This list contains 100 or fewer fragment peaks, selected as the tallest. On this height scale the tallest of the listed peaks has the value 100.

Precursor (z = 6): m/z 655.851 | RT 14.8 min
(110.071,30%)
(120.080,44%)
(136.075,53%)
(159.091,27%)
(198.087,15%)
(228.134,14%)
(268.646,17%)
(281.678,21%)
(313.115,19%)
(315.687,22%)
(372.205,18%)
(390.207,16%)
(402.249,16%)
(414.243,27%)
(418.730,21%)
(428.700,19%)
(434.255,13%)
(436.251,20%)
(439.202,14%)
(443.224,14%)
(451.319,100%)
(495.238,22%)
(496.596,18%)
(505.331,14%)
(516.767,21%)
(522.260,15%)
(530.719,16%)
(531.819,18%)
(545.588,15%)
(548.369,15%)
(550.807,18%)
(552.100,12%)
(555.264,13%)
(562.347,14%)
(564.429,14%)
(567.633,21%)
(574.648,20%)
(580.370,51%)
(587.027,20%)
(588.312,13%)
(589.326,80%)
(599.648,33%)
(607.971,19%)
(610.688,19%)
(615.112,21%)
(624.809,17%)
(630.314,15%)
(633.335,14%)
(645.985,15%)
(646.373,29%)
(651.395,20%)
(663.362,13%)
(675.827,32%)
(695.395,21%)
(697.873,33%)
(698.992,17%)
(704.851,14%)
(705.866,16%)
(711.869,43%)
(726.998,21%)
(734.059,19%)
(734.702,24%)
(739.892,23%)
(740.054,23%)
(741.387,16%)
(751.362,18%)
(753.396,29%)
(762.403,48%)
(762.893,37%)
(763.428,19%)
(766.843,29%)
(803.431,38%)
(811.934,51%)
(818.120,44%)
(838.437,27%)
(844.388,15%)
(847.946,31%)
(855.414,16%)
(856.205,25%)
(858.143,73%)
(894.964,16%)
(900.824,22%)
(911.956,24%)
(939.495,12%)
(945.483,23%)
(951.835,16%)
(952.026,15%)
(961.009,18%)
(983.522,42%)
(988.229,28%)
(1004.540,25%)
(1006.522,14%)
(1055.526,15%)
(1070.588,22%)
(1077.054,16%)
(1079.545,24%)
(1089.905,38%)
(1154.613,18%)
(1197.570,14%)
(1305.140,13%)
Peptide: [TMTpro]-YRPDLIDMNTVAVQSNLANLEHAFYVAEK[TMTpro] - 0.90
Modified residues: a TMTpro tag on the N-terminus and a TMTpro tag on K29
Calculated monoisotopic mass: 3929.0643 Da
Cleavages seen: 12 of 28
From protein: Dystonin (DST, Q03001)
Taxon: Homo sapiens
Precursor neutral mass: 3929.062 Da
Order taken from the database: Y1-D4, M8-N9, A12-Q14, N16-F24, Y25-V26
What each peak is: 451.319: y1 | 589.326: b7^2 | 136.075: imm. Y | 580.370: y2 | 811.934: b11^2 | 762.403: b10^2 | 120.080: imm. F | 711.869: b9^2 | 803.431: b11-NH3^2 | 110.071: imm. H | 753.396: b10-H2O^2 | 838.437: b12-H2O^2 | 1004.540: b15^2 | 418.730: b4^2 | 281.678: y2-H2O^2 | 651.395: y3 | 961.009: b14^2 | 531.819: b6^2 | 1154.613: y18^2 | 952.026: b14-H2O^2 | 562.347: y2-H2O | 443.224: int(QSNL) | 1006.522: b24^3

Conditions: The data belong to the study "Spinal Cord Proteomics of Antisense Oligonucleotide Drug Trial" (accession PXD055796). The sample was prepared from Homo sapiens. The sample: run type: fraction series; material: spinal cord tissue; extract: high-pH reversed-phase peptide fraction; fraction: 05. Proteolysis: trypsin. Data were collected with HCD fragmentation on Orbitrap Astral.